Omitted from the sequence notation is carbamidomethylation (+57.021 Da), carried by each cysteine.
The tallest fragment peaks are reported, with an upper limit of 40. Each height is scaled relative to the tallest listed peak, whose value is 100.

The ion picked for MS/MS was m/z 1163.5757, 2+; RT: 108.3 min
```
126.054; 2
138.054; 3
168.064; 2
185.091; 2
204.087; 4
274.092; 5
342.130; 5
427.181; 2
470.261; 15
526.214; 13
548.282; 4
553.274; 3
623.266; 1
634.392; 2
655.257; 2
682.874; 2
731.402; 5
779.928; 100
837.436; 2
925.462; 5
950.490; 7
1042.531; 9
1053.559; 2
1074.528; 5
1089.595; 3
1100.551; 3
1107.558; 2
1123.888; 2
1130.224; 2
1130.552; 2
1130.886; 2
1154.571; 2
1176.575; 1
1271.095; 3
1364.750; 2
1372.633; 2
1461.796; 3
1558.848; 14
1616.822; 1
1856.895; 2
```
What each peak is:
m/z 470.26: y4
m/z 925.46: y8
m/z 1053.56: y9
m/z 1364.75: y12
m/z 682.87: y12++
m/z 1461.80: y13
m/z 731.40: y13++
m/z 1558.85: y14
m/z 779.93: y14++
m/z 837.44: y15++
m/z 950.49: y17++
m/z 1042.53: y19++
m/z 427.18: b4
m/z 1856.90: b17
m/z 1154.57: p-H2O++
m/z 185.09: int. PS
m/z 342.13: int. PED
m/z 526.21: int. PSPED
m/z 623.27: int. PSPEDP
m/z 634.39: int. PPPTLK
Possible sequences:
1. [+42.0106]-AEPSPEDPPPTLKPETQPPEK (prob. 0.90)
Modified residues: acetylation on the N-terminus
Chemical formula: C103H160N24O37
Precursor error: -0.3 ppm
Taxon: Homo sapiens
Observed mass: 2325.137 Da

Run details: Sample species: Homo sapiens. The sample: material: cells; strain: 143B.TK- and its rho0 derivative (mixed); method: SILAC labelling, Q Exactive; silac mix: rho0 cells versus parental 143B.TK- cells. Tandem mass spectra were obtained by HCD.